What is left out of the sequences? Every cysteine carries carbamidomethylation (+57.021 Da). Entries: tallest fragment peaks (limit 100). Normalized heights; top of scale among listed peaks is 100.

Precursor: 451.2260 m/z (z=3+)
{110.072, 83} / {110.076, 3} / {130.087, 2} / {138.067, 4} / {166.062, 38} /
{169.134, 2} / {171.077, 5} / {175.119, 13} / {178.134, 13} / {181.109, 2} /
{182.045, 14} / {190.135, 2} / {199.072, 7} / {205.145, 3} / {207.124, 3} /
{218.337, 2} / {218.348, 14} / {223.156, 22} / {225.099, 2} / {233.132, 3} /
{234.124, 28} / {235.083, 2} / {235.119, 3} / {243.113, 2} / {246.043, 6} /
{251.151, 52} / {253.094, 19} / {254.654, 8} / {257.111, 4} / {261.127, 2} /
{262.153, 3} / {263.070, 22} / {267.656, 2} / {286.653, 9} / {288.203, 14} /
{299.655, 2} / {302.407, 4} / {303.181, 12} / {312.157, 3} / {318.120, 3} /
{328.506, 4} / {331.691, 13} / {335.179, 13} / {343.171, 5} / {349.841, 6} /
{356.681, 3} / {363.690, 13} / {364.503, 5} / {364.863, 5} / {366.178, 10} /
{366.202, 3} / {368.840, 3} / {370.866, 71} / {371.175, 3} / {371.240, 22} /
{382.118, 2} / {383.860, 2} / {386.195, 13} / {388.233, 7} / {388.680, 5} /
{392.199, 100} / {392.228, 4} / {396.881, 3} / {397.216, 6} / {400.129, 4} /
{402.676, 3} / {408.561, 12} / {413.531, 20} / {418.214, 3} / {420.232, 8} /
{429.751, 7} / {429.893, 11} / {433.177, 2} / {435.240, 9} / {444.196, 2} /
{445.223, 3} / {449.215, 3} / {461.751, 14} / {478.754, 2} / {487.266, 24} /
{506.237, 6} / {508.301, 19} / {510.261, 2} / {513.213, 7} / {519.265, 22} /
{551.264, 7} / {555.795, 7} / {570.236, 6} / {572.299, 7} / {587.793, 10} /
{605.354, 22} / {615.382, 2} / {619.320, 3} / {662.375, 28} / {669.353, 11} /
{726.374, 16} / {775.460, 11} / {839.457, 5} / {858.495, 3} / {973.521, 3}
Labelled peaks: immonium H at 110.072, b2 at 251.151, y6-CH4SO at 662.375, a2 at 223.156, y5-CH4SO at 605.354, y3-CH4SO at 371.240, y9-CH4SO^2+ at 519.265, y10^3+ at 413.531, y4-CH4SO at 508.301, y6 at 726.374, y2 at 288.203, y6^2+ at 363.690, y6-CH4SO^2+ at 331.691, y5^2+ at 335.179, y1 at 175.119, y5-CH4SO^2+ at 303.181, y7-CH4SO at 775.460, y5 at 669.353, p-CH4SO^3+ at 429.893, b3 at 366.178, y3 at 435.240, y4^2+ at 286.653, y4-CH4SO^2+ at 254.654, y7^2+ at 420.232, y9^2+ at 551.264, b4 at 513.213, y4 at 572.299, y7-CH4SO^2+ at 388.233, y7 at 839.457, internal HDM[+15.9949] at 400.129, b4^2+ at 257.111, b4-CH4SO at 449.215, y3-NH3 at 418.214, p-H2O^3+ at 445.223, b6-CH4SO at 619.320, internal DM[+15.9949]LG at 433.177
Proposed peptide: LHDM[+15.9949]LGPHM[+15.9949]LR (0.99)
Modifications: oxidation on M4 and oxidation on M9
Calculated mass: 1350.6537 Da
Share of listed intensity explained: 48%
Bonds covered: 10 of 10
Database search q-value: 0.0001
Organism: Homo sapiens
Stretches of unproven order: none

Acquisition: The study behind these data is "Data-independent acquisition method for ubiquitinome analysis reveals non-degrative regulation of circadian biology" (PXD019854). The sample analysed here came from Homo sapiens. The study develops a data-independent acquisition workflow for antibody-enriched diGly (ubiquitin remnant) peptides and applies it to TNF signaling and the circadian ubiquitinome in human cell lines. Recorded for this sample: strain: U2OS; material: cells; treatment: MG132 (proteasome inhibitor); dose: 10 µM; time: 4 h; medium: DMEM with 10% fetal bovine serum; extract: diGly (K-ε-GG) antibody enrichment; fraction: pool P2. The protein sample was treated with trypsin for digestion. Tandem mass spectra were obtained on Q Exactive by means of HCD fragmentation.